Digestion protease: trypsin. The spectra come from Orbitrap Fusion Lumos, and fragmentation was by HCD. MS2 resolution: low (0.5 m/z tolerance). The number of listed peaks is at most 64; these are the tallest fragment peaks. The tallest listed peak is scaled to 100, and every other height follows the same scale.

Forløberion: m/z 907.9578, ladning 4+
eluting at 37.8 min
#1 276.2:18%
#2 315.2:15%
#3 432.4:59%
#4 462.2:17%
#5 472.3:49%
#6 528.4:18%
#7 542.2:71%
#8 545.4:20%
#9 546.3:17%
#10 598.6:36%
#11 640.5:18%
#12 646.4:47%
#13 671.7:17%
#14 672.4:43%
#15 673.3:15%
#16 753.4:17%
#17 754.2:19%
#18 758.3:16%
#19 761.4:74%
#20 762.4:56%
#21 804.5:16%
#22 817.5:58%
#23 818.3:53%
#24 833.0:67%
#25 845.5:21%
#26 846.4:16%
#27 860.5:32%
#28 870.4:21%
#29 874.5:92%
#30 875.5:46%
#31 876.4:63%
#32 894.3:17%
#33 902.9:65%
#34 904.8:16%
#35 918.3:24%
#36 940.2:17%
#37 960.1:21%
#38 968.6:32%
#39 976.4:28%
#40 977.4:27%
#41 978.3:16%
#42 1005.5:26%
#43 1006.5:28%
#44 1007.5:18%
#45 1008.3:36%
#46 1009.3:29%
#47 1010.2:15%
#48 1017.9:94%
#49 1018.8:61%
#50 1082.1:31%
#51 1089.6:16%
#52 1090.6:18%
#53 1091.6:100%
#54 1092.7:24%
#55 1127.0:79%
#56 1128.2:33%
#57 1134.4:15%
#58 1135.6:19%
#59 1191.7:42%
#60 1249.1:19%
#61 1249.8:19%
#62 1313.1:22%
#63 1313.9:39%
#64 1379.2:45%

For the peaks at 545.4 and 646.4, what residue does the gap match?
Observed difference: 101.0. Matching residue: threonine (T). Residue mass: 101.0.

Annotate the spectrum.
m/z 276.2: y(2)
m/z 432.4: y(4)
m/z 472.3: b(4)
m/z 545.4: y(5)
m/z 646.4: y(6)
m/z 761.4: y(7)
m/z 874.5: y(8)
m/z 875.5: y(8) isotope
m/z 876.4: b(7)-H2O
m/z 894.3: b(7)
m/z 1005.5: y(9) or y(18)++
m/z 1017.9: b(17)++
m/z 1082.1: b(18)-H2O++
m/z 1127.0: b(19)++
m/z 1313.1: b(22)++

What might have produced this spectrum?
VDWAREHLEKQVQVDTVFAQDEMIDTIGVTR, confident, 99%